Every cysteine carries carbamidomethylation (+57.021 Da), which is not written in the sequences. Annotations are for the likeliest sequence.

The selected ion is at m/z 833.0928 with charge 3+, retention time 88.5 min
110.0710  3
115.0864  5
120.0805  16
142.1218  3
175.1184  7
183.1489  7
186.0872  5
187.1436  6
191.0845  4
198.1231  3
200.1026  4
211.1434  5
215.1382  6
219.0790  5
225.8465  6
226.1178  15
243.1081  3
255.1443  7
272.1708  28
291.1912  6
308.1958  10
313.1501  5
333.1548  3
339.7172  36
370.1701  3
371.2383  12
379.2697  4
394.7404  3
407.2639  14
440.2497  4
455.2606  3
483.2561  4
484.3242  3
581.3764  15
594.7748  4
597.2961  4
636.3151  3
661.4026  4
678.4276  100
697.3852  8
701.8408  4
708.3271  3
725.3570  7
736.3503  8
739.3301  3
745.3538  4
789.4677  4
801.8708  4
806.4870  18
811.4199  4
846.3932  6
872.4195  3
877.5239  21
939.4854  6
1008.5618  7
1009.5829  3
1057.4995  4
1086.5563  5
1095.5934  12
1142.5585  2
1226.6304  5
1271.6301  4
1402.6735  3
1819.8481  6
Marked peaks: immonium F at 120.0805 | y1 at 175.1184 | internal PI-CO at 183.1489 | internal GQ at 186.0872 | a2 at 187.1436 | internal MS-CO at 191.0845 | internal PQ-CO at 198.1231 | internal AQ at 200.1026 | internal PI at 211.1434 | b2 at 215.1382 | internal MS at 219.0790 | internal PQ at 226.1178 | internal NQ at 243.1081 | y2-NH3 at 255.1443 | y2 at 272.1708 | y5^2 at 291.1912 | internal PPI at 308.1958 | internal PQS at 313.1501 | internal QFG at 333.1548 | y6^2 at 339.7172 | internal PQSG at 370.1701 | y3 at 371.2383 | internal PPIV at 407.2639 | b4 at 440.2497 | internal PQSGL at 483.2561 | y4 at 484.3242 | y5 at 581.3764 | internal PQSGLN at 597.2961 | y6-NH3 at 661.4026 | y6 at 678.4276 | b7 at 697.3852 | y7 at 806.4870 | y8 at 877.5239 | b9 at 939.4854 | y9 at 1008.5618 | b10 at 1086.5563 | y10 at 1095.5934 | y11 at 1226.6304 | b12 at 1271.6301 | b13 at 1402.6735 | b17 at 1819.8481
Possible sequences:
1. ITPQSGLNQFGQMSMAQPPIVPR (confident, 99%)
Molecular formula: C109H177N31O32S2; Calculated monoisotopic mass: 2496.2617 Da; Intensity explained: 83%; Cleavages seen: 16 of 22; From protein: Histone acetyltransferase p300 (EP300, Q09472); Position in protein: 706-728; Neutral mass: 2496.257 Da

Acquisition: In terms of species, the sample is from Homo sapiens. Sample conditions: strain: Expi293F; material: purified recombinant PBAF complex bound to acetylated nucleosome; treatment: DSS cross-linking with ADP-BeF3. Proteins were subjected to digestion with trypsin. Fragmentation was carried out by HCD, with Q Exactive as the instrument.